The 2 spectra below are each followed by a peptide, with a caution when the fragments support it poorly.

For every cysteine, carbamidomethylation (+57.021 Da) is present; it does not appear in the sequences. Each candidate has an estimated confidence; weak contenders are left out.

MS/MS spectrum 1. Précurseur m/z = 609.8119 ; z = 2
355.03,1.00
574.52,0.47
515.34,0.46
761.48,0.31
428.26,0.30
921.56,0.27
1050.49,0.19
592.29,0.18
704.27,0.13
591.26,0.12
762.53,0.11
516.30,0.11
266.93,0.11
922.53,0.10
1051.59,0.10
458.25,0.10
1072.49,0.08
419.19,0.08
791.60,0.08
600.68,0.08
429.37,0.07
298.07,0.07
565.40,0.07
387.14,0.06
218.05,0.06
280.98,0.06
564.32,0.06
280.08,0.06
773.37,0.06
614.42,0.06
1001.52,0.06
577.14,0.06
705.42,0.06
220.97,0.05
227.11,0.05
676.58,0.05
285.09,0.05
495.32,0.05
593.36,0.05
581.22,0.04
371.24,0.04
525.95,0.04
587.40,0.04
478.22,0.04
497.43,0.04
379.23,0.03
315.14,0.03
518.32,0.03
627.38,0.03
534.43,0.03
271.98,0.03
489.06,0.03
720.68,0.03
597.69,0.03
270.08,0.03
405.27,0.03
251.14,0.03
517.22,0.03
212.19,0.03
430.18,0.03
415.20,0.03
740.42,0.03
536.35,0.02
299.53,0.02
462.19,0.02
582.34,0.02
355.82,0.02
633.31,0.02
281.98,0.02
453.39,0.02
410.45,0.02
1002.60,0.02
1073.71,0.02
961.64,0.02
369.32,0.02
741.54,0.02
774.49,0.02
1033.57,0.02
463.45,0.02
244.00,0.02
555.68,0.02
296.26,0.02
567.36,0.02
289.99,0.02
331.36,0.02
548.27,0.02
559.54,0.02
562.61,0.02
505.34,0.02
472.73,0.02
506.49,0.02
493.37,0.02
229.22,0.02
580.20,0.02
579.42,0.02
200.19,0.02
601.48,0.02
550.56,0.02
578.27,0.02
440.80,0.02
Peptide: APECFVSPLAK
Conf.: 0.99
Alternatives: none
Calculated monoisotopic mass: 1217.6114 Da; Explained intensity: 48%; Precursor neutral mass: 1217.609 Da
Fragment ions:
- y(2)+, 218.05
- a(3)+, 270.08
- b(3)-H2O+, 280.08
- b(3)+, 298.07
- y(4)+, 428.26
- y(4)+ isotope, 429.37
- b(4)+, 458.25
- y(5)+, 515.34
- y(5)+ isotope, 516.30
- y(10)++, 574.52
- y(6)+, 614.42
- b(6)+, 704.27
- b(6)+ isotope, 705.42
- y(7)+, 761.48
- y(7)+ isotope, 762.53
- b(7)-H2O+, 773.37
- b(7)-H2O+ isotope, 774.49
- y(8)+, 921.56
- y(8)+ isotope, 922.53
- b(9)+, 1001.52
- b(9)+ isotope, 1002.60
- y(9)+, 1050.49
- y(9)+ isotope, 1051.59
- b(10)+, 1072.49

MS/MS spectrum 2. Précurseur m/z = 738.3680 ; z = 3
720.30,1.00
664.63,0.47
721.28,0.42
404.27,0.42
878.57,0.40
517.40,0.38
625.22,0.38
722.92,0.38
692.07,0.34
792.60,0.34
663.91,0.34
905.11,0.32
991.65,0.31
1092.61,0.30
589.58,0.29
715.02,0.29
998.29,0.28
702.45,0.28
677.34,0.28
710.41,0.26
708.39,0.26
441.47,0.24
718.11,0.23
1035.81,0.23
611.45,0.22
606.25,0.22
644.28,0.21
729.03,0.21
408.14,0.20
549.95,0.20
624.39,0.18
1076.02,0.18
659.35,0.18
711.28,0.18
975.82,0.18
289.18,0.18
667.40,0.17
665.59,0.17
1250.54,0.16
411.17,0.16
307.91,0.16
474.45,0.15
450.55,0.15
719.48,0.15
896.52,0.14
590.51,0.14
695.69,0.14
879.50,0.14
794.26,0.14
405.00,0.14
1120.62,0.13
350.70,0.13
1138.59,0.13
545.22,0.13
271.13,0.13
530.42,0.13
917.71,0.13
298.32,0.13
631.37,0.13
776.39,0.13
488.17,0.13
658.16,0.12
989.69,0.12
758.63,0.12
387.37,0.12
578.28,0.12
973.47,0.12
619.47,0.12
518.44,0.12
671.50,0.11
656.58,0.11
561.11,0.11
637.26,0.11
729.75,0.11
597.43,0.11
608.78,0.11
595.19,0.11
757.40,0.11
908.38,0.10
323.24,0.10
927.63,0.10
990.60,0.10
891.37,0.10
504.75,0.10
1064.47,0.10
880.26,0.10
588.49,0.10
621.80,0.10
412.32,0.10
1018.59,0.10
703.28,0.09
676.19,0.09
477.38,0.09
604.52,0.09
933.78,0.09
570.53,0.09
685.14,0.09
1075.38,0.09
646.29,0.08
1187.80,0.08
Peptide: no peptide assigned
Precursor neutral mass: 2212.082 Da

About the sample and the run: Sample organism: Mus musculus. Anti-FLAG immunopurification from whole cell extracts, SDS-PAGE with silver staining, in-gel digestion, shotgun LC-MS/MS on an LTQ Orbitrap. The proteins underwent trypsin digestion. Which instrument? LTQ Orbitrap. Low-resolution MS/MS; allow 0.5 m/z on fragment masses.